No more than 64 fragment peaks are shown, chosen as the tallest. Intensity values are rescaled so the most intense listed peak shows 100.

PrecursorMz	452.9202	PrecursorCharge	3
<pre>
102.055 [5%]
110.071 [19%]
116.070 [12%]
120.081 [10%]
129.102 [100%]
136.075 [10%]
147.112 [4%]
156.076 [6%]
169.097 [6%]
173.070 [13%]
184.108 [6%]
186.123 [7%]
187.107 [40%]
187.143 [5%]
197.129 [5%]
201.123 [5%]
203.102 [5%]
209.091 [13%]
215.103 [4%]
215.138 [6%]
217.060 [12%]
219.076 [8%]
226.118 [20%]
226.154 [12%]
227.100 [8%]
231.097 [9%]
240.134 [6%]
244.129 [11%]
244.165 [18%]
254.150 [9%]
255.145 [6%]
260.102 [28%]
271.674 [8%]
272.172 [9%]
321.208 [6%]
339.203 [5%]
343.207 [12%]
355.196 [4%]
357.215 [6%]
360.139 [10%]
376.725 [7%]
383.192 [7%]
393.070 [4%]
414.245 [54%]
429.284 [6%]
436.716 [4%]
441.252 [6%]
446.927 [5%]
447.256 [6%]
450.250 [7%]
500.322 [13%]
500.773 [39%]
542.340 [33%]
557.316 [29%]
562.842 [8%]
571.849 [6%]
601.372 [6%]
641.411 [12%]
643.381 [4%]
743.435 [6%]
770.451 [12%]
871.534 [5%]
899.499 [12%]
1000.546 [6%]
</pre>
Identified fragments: imm(E) = 102.055 | b2-H2O+ = 226.118 | b2-NH3+ = 227.100 | int(AAP) = 240.134 | b2+ = 244.129 | y2-NH3+ = 255.145 | y5++ = 271.674 | y2+ = 272.172 | y6++ = 321.208 | b3-H2O+ = 339.203 | y3+ = 343.207 | b3+ = 357.215 | int(TEE) = 360.139 | y7-H2O++ = 376.725 | y4+ = 414.245 | y8++ = 450.250 | y9++ = 500.773 | y5+ = 542.340 | y10++ = 557.316 | y6+ = 641.411 | y7+ = 770.451 | y8+ = 899.499 | y9+ = 1000.546
Likeliest peptide: DKITEEVKAAPR
Confidence in the match: confident
Mods: none
Chemical formula: C58H101N17O20
Theoretical neutral mass: 1355.7409 Da
Share of listed intensity explained: 41%
Bond coverage: 9 of 11
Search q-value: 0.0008
Organism: Diaphorina citri
Observed mass: 1355.739 Da
Stretches of unproven order: D1-K2, P11-R12

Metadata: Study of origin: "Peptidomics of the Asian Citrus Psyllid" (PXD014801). The sample was taken from Diaphorina citri. No protease step here; the peptides were measured undigested. Instrument of acquisition: Orbitrap Fusion Lumos.